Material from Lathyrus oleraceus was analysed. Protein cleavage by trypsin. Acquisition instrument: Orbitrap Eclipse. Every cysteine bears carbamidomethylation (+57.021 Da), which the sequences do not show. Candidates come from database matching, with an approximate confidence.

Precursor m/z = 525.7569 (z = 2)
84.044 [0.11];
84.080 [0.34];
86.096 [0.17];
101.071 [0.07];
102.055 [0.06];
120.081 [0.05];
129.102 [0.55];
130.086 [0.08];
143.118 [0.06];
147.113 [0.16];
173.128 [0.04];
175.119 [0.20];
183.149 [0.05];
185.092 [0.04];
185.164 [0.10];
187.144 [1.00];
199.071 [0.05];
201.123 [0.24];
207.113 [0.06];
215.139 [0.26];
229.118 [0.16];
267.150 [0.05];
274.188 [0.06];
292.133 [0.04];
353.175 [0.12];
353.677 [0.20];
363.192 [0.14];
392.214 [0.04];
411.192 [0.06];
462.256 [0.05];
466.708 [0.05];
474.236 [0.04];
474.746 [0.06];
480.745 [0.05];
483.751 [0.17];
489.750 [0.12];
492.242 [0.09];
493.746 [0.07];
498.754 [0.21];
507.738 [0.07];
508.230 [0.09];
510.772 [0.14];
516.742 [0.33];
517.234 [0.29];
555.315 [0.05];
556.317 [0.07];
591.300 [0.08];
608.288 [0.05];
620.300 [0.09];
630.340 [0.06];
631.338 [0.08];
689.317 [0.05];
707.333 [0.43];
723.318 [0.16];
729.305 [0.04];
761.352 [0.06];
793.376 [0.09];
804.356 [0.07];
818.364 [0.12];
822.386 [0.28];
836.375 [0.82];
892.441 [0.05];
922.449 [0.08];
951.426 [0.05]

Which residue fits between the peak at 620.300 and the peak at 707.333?
Taking the difference yields 87.033, in agreement with serine (S), residue mass 87.032.

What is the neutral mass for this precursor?
Take the m/z, subtract 1.00728, multiply what remains by 2, and you get 1049.499 Da.

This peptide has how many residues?
9 amino acid residues.

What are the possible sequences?
1. TLESQETSR, near certain, 99%

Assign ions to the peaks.
84.044 Imm-E-H2O
86.096 Imm-L/I
101.071 Imm-Q
102.055 Imm-E
175.119 y1
187.144 a2
215.139 b2
492.242 y4
620.300 y5
689.317 y6-H2O
707.333 y6
818.364 y7-H2O
836.375 y7

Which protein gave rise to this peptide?
Peptidyl-prolyl cis-trans isomerase (KIW84_030765, A0A9D5AUD9, Pisum sativum), residues 240 to 248.